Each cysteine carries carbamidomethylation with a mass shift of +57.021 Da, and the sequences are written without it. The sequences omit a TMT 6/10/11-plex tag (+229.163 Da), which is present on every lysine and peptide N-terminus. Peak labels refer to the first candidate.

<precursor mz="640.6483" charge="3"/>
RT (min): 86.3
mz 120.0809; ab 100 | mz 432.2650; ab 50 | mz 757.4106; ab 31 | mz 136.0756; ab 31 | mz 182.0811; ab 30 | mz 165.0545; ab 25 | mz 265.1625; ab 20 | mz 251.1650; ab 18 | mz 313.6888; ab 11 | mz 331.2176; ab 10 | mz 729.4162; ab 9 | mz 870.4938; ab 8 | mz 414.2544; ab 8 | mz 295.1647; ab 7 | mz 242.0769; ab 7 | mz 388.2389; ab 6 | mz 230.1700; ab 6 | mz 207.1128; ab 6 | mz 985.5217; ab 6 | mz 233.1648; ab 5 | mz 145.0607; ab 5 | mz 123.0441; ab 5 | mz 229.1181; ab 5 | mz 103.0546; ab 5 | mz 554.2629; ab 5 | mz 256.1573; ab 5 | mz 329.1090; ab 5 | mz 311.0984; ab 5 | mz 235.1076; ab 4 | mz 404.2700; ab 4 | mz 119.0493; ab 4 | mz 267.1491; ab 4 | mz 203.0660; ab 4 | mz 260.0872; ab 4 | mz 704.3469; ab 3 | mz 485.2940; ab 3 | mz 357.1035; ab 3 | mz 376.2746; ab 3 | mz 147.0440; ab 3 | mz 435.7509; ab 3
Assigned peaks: 182.08 -> y1+, 295.16 -> y2+, 331.22 -> b1+, 432.27 -> b2+, 757.41 -> b5+, 870.49 -> b6+, 985.52 -> b7+, 414.25 -> b2-H2O+, 404.27 -> a2+, 729.42 -> a5+, 145.06 -> internal GS, 203.07 -> internal DS, 207.11 -> internal SF-CO, 229.12 -> internal LD, 235.11 -> internal SF, 242.08 -> internal SDG-H2O, 260.09 -> internal SDG, 554.26 -> internal PPMLD, 120.08 -> Imm-F, 136.08 -> Imm-Y, 230.17 -> whole tag
Peptide: TTPPMLDSDGSFFLY
Assignment confidence: very strong, 99%
Not ruled out: none found
Mods: only the fixed ones | Calculated mass: 1918.9226 Da | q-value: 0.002 | Cleavage: one end was not made by the enzyme

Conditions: Organism of origin: Homo sapiens. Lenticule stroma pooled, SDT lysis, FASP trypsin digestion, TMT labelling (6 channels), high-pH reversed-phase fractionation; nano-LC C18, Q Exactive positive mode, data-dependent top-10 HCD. Conditions of this sample: run type: fraction series; material: corneal stroma tissue (surgical lenticule); clinical group: myopia; tmt channels: low myopia (3 pools) and high myopia (3 pools); fraction: fraction 8. enzyme=trypsin. MS/MS on Q Exactive, fragmentation by HCD.